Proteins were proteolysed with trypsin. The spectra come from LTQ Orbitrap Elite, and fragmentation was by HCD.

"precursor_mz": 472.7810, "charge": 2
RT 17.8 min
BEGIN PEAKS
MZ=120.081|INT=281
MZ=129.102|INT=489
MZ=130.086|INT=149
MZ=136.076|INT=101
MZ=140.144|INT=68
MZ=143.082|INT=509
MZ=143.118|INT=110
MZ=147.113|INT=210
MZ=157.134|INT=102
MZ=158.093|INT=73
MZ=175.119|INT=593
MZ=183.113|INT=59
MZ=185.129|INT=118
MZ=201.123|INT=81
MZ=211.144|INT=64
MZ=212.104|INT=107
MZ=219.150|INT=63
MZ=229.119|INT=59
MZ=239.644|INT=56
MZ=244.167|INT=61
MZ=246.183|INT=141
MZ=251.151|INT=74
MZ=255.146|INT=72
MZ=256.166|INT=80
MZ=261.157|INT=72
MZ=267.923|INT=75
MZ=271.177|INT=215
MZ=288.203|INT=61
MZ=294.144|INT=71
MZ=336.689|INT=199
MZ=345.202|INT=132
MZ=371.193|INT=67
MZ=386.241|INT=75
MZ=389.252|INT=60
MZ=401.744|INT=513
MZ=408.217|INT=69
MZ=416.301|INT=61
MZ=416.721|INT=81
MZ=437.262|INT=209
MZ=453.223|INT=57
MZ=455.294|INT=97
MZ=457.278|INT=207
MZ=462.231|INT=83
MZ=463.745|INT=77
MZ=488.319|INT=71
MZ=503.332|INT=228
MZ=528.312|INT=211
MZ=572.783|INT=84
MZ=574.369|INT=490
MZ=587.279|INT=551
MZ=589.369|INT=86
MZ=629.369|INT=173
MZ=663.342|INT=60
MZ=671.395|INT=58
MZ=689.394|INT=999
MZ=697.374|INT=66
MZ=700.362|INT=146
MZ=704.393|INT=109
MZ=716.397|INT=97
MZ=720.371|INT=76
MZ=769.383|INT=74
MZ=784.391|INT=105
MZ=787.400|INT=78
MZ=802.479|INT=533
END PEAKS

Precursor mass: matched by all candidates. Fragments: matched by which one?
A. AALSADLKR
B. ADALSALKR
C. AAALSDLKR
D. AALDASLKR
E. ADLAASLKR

Candidate D.

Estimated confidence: very strong, 98%
Fragment assignments: y1 (175.119); y3 (416.301); y4 (503.332); y5 (574.369); y6 (689.394); y6^2+ (345.202); y7 (802.479); y7^2+ (401.744); y8^2+ (437.262); b2 (143.082); b3 (256.166); b4 (371.193); y1-17 (158.093); y6-17^2+ (336.689); internal-AL-28 (157.134); internal-SL-18 (183.113); internal-AL (185.129); internal-SL (201.123); internal-LD (229.119)